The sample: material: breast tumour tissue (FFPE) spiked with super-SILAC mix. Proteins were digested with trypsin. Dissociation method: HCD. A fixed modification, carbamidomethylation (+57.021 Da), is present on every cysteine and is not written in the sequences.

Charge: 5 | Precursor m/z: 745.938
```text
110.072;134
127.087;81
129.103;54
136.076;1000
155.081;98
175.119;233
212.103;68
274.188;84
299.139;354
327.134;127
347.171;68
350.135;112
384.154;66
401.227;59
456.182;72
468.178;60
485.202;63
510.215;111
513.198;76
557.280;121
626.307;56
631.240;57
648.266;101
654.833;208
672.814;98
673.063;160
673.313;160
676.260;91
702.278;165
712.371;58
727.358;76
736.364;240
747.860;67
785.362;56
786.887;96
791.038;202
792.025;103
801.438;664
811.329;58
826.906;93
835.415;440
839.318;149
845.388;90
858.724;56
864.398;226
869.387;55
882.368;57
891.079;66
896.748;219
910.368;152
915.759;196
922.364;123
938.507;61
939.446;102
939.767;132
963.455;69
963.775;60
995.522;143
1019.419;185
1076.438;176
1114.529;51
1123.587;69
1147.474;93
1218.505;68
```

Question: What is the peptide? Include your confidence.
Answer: YYEGYYAAGPGYGGRNDSDPTYGQQGHPNTWKR, probability 99%

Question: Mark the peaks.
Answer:
136.076,immonium Y
801.438,y6
835.415,y14²⁺
299.139,a2
736.364,y12²⁺
175.119,y1
864.398,y23³⁺
896.748,y24³⁺
654.833,y11²⁺
791.038,y21³⁺
915.759,y25³⁺
910.368,b7
839.318,b6
995.522,y8
110.072,immonium H
327.134,b2
557.280,y14³⁺
350.135,internal YEG
939.446,y26³⁺
648.266,a5
155.081,internal GP
786.887,y13²⁺
826.906,y14-NH3²⁺
676.260,b5
845.388,y22³⁺
127.087,internal GP-CO
513.198,b4
727.358,y12-H2O²⁺
456.182,b3
1123.587,y9
212.103,internal PN
384.154,internal GYY
485.202,a4
938.507,y7
401.227,y6²⁺
811.329,a6
882.368,a7